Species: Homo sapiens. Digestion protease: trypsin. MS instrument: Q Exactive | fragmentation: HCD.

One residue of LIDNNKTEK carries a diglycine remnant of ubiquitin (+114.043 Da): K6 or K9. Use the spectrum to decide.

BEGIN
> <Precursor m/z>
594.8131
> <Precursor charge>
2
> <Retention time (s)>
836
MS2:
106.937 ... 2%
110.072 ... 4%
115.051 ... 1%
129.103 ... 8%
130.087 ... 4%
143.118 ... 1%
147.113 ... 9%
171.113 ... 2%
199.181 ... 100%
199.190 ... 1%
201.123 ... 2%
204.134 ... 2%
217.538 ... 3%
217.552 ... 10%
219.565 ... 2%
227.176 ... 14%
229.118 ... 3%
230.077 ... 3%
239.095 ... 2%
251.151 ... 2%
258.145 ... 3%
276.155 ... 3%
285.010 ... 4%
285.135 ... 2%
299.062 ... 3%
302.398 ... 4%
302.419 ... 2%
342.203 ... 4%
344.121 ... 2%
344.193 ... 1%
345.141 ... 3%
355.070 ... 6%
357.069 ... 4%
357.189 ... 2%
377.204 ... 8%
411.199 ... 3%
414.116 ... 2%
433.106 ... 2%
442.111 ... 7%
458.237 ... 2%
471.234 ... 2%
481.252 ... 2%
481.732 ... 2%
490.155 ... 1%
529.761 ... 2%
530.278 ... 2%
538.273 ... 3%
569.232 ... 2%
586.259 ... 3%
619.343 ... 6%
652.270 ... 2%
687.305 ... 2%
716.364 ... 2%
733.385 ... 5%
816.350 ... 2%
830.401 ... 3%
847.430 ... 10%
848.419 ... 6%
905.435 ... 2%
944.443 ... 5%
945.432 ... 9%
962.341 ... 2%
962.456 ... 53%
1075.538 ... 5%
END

The residue carrying it is K6: LIDNNK(gg)TEK. There is a fit between y1 at 147.113, y2 at 276.155 and y3 at 377.204 and K6, and none between y1 at 147.113, y2 at 276.155 and y3 at 377.204 and K9.

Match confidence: 0.99
Assignments:
- 147.113: y1
- 276.155: y2
- 377.204: y3
- 619.343: y4
- 733.385: y5
- 847.430: y6
- 962.456: y7
- 481.732: y7^2+
- 1075.538: y8
- 538.273: y8^2+
- 227.176: b2
- 342.203: b3
- 129.103: y1-18
- 130.087: y1-17
- 258.145: y2-18
- 716.364: y5-17
- 830.401: y6-17
- 944.443: y7-18
- 945.432: y7-17
- 529.761: y8-17^2+
- 199.181: a2
- 201.123: internal ID-28
- 229.118: internal ID
- 230.077: internal DN
- 344.121: internal DNN
- 344.193: internal K(gg)T
- 357.189: internal NK(gg)
- 458.237: internal NK(gg)T
- 471.234: internal NNK(gg)
- 586.259: internal DNNK(gg)